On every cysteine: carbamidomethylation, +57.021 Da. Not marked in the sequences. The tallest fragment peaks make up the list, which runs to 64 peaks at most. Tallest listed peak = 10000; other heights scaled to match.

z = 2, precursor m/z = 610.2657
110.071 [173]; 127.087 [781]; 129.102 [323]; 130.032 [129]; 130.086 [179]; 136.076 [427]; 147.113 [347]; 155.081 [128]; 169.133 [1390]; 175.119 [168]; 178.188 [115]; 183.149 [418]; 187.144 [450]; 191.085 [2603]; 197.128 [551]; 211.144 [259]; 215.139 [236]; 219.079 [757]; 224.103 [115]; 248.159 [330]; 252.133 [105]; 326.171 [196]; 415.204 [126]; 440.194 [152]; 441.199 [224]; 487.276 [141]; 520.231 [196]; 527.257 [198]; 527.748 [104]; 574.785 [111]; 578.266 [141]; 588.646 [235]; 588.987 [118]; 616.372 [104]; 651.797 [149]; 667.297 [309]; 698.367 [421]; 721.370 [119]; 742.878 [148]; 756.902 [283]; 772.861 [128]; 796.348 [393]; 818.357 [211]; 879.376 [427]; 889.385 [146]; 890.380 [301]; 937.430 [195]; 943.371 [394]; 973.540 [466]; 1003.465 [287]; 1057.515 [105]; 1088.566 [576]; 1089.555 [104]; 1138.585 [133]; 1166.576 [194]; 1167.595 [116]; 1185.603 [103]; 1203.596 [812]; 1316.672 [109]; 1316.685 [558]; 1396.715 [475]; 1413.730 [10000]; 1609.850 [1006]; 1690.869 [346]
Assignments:
ion	m/z
y1 +R	175.12
y4 +NAC	520.23
y5 +F	667.30
y6 +E	796.35
y7 +M(+15.99)	943.37
y7-CH4SO	879.38
parent-CH4SO++	578.27
Imm-Y	136.08
Sequence: YLM(+15.99)EFNACR
Posterior probability: 90%
PTMs: oxidation on M3
Elemental formula: C52H78N14O16S2
Cleavages seen: 5 of 8
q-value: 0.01
Stretches of unproven order: Y1-L2, N6-C8

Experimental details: Recorded for this sample: material: cells. The peptides come from proteins digested with trypsin. The instrument in this experiment was Orbitrap Fusion Lumos.